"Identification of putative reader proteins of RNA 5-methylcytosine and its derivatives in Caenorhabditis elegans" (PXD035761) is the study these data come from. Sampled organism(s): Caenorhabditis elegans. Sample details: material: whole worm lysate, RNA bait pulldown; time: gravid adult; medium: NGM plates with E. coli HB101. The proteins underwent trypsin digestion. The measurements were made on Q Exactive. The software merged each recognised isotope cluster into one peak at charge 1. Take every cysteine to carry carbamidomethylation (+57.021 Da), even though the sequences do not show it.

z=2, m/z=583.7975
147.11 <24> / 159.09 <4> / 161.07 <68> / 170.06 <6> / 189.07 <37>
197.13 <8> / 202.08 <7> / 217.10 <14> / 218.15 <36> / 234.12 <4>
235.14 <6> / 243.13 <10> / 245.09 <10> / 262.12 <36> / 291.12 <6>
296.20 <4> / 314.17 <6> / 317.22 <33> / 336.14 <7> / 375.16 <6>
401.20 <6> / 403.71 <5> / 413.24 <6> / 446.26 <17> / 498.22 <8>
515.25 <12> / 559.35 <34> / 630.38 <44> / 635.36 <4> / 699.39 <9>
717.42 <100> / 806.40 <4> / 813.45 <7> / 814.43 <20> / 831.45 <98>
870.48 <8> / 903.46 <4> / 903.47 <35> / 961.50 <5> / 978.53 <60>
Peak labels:
y7: 717.42
y8: 831.45
a2: 161.07
y9: 978.53
y6: 630.38
b2: 189.07
y2: 218.15
int FN: 262.12
y5: 559.35
y3: 317.22
y1: 147.11
y8-17: 814.43
y4: 446.26
int LE: 243.13
y8-18: 813.45
int NS: 202.08
b3: 336.14
int ALEV: 413.24
int SALE: 401.20
y9-17: 961.50
int FN-28: 234.12
Candidates:
1. GMFNSALEVAK	confident, 99%
Formula: C51H83N13O16S
Monoisotopic mass: 1165.5801 Da
Precursor error: +0.3 ppm
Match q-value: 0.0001
Protein: Bms1-type G domain-containing protein (CELE_Y61A9LA.10, Q9N306)
Location: 819-829
Observed mass: 1165.580 Da
Residues whose order the peaks leave open: G1-M2